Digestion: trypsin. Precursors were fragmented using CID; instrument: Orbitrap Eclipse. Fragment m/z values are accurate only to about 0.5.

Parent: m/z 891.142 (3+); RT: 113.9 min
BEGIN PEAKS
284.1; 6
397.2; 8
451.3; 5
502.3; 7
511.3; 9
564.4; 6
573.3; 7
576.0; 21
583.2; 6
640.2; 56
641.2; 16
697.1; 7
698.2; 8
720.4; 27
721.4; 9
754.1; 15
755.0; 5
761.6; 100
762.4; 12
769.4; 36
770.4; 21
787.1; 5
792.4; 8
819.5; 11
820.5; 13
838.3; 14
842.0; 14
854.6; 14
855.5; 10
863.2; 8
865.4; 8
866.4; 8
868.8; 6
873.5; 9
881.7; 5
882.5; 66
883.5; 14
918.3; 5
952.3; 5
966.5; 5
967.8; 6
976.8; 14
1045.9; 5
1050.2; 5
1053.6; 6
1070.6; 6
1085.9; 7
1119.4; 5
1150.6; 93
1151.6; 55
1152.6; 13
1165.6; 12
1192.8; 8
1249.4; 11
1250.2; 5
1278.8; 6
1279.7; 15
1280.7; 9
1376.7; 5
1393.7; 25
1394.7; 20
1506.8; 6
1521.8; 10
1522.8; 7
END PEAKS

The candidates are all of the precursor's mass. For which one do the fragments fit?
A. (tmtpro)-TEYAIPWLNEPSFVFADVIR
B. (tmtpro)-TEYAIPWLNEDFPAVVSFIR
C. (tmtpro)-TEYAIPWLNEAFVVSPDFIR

Choice A ((tmtpro)-TEYAIPWLNEPSFVFADVIR). Count the b and y ions that match: 21 for A, 16 for B and 15 for C.

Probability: 0.99
Peak labels: y4 = 502.3 | y5 = 573.3 | y10 2+ = 576.0 | y11 2+ = 640.2 | y6 = 720.4 | y6 13C = 721.4 | y13 2+ = 754.1 | b10 2+ = 761.6 | b4 = 769.4 | b4 13C = 770.4 | y7 = 819.5 | a5 = 854.6 | b5 = 882.5 | b5 13C = 883.5 | y16 2+ = 952.3 | y8 = 966.5 | b14 2+ = 976.8 | b15 2+ = 1050.2 | y9 = 1053.6 | y10 = 1150.6 | y10 13C = 1151.6 | b7 = 1165.6 | b18 2+ = 1192.8 | b19 2+ = 1249.4 | b8 = 1278.8 | y11 = 1279.7 | y11 13C = 1280.7 | y12-NH3 = 1376.7 | y12 = 1393.7 | y12 13C = 1394.7 | y13 = 1506.8 | b10 = 1521.8 | b10 13C = 1522.8